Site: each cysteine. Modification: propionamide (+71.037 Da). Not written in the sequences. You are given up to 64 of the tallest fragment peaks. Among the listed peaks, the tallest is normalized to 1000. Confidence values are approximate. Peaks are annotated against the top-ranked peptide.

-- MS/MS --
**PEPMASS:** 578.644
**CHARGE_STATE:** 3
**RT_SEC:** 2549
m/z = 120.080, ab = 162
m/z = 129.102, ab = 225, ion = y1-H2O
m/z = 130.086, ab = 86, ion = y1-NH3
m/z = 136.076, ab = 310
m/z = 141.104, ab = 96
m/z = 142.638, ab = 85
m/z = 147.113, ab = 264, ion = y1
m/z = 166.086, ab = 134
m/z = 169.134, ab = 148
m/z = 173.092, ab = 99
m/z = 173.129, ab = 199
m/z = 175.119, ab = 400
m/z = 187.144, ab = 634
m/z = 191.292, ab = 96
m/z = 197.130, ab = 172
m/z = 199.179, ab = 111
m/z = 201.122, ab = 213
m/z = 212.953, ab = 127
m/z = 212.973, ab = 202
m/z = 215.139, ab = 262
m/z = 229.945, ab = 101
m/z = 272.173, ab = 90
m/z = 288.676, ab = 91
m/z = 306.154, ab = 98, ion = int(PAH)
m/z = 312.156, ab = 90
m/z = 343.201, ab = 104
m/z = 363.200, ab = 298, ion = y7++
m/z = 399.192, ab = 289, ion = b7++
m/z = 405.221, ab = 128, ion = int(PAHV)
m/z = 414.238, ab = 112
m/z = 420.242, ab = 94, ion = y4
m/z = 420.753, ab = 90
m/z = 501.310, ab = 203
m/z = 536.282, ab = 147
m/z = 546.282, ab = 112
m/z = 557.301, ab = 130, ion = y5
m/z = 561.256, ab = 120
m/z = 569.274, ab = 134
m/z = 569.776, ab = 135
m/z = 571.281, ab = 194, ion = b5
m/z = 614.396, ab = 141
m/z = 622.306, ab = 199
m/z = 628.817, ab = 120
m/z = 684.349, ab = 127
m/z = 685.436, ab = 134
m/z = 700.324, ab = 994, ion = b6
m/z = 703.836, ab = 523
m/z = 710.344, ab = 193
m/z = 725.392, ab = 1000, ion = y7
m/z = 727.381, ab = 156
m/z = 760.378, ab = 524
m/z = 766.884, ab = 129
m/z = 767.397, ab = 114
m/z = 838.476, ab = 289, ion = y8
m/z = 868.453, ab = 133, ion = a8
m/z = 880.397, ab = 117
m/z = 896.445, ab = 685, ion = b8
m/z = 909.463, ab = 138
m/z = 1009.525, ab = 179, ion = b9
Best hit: LRDDAEPVLPAHVSSK
Assignment confidence: almost certain, 99%
Calculated mass: 1732.9108 Da
Bond coverage: 8 of 15
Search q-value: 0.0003
Protein: Mitochondrial coenzyme A transporter SLC25A42 (SLC25A42, E1B8B9)
Observed mass: 1732.910 Da

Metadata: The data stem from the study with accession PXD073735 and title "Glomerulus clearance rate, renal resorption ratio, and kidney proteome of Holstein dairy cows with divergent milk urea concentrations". Sample species: Bos taurus. Recorded for this sample: strain: German Holstein; material: kidney cortex and medulla; medium: total mixed ration, 15% crude protein. Peptides were produced with trypsin as the protease. Measurements were performed with Q Exactive HF as the instrument.